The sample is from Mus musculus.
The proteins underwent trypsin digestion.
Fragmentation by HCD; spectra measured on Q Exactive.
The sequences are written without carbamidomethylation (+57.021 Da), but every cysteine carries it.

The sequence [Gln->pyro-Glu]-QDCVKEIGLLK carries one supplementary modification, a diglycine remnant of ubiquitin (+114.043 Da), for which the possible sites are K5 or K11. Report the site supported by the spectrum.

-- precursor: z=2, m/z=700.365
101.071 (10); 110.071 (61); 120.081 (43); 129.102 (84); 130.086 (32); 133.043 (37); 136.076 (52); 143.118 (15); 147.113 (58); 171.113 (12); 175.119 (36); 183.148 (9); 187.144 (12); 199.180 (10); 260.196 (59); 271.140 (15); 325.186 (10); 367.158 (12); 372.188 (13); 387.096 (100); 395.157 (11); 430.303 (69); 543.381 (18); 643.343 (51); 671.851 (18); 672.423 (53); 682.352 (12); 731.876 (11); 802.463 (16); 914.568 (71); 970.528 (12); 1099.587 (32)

The residue carrying it is K5: [Gln->pyro-Glu]-QDCVK[GG]EIGLLK. Modification at K5 explains y1 at 147.113, y2 at 260.196 and y4 at 430.303; modification at K11 does not.

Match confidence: firm, 99%
Ion assignments: {"y1": 147.113, "y2": 260.196, "y4": 430.303, "y5": 543.381, "y6": 672.423, "y7": 914.568, "b3": 387.096, "y1-H2O": 129.102, "y1-NH3": 130.086, "int IG-CO": 143.118, "int IG": 171.113, "int K[GG]E": 372.188, "Q immonium": 101.071, "C(cam) immonium": 133.043}